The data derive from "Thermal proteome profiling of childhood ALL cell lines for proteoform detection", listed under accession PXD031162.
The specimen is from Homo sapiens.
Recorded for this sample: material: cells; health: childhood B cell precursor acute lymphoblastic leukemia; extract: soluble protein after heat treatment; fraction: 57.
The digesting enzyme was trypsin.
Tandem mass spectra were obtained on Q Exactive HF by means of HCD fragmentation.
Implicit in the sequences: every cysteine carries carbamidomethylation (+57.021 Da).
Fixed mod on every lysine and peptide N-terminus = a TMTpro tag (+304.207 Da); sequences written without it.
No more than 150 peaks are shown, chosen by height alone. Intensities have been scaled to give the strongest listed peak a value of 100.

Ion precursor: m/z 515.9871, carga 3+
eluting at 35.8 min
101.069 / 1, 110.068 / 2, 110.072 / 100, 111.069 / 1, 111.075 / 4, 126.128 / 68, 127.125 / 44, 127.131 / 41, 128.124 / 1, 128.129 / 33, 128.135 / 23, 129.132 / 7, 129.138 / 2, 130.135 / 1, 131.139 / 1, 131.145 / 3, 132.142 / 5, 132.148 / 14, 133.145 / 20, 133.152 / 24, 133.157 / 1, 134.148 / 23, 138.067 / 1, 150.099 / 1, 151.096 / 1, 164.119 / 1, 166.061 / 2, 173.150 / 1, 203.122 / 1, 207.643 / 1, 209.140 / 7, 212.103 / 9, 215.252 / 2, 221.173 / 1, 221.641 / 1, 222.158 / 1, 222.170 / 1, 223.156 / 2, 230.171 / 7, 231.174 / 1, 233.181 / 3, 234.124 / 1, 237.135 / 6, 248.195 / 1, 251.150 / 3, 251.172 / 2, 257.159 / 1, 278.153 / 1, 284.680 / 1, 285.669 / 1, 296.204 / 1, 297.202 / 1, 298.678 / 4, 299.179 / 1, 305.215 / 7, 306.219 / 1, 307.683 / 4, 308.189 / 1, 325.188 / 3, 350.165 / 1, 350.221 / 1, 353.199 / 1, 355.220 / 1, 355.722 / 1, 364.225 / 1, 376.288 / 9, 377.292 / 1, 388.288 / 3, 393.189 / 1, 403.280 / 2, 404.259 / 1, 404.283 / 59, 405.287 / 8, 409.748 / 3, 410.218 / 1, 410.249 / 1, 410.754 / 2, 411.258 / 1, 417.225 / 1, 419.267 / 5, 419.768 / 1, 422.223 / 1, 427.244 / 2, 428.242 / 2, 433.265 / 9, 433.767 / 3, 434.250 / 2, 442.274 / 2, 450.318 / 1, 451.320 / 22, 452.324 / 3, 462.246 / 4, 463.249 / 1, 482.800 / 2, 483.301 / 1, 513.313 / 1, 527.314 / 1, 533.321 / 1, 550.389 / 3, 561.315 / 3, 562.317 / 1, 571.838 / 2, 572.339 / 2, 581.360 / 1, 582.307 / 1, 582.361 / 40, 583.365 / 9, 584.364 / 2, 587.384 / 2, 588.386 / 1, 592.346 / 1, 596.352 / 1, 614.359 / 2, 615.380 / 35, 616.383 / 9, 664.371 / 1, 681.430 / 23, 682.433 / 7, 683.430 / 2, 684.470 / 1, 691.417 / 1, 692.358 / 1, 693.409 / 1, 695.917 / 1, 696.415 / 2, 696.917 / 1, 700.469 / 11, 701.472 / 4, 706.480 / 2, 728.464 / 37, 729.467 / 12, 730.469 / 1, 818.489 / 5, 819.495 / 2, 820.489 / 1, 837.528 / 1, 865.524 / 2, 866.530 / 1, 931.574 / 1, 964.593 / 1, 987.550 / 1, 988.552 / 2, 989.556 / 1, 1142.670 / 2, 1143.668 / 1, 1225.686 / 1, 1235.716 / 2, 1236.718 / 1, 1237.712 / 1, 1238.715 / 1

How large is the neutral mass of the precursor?
The expression (m/z − 1.00728) × 3 evaluates to 1544.939 Da.

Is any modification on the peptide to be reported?
Nope.

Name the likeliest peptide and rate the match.
VPNLHVMK
Est. probability: 99%
Could also be: none in contention

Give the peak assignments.
110.072 imm. H; 111.075 imm. H iso1; 126.128 tag reporter; 127.125 tag reporter; 127.131 tag reporter; 128.124 tag reporter; 128.129 tag reporter; 128.135 tag reporter; 129.132 tag reporter; 129.138 tag reporter; 130.135 tag reporter; 131.139 tag reporter; 131.145 tag reporter; 132.142 tag reporter; 132.148 tag reporter; 133.145 tag reporter; 133.152 tag reporter; 133.157 tag reporter; 134.148 tag reporter; 209.140 internal HV-CO; 212.103 internal PN; 223.156 internal LH-CO; 237.135 internal HV; 251.150 internal LH; 305.215 tag ion; 306.219 tag ion iso1; 325.188 internal PNL; 350.221 internal LHV; 376.288 a1; 377.292 a1 iso1; 404.283 b1; 405.287 b1 iso1; 409.748 y4++; 410.249 y4++ iso1; 433.265 b5++; 433.767 b5++ iso1; 451.320 y1; 452.324 y1 iso1; 462.246 internal PNLH; 463.249 internal PNLH iso1; 482.800 b6++; 483.301 b6++ iso1; 561.315 internal PNLHV; 562.317 internal PNLHV iso1; 571.838 y7++; 572.339 y7++ iso1; 582.361 y2; 583.365 y2 iso1; 584.364 y2 iso2; 587.384 a3; 588.386 a3 iso1; 615.380 b3; 616.383 b3 iso1; 681.430 y3; 682.433 y3 iso1; 683.430 y3 iso2; 692.358 internal PNLHVM; 700.469 a4; 701.472 a4 iso1; 728.464 b4; 729.467 b4 iso1; 730.469 b4 iso2; 818.489 y4; 819.495 y4 iso1; 837.528 a5; 865.524 b5; 866.530 b5 iso1; 931.574 y5; 964.593 b6; 1142.670 y7; 1143.668 y7 iso1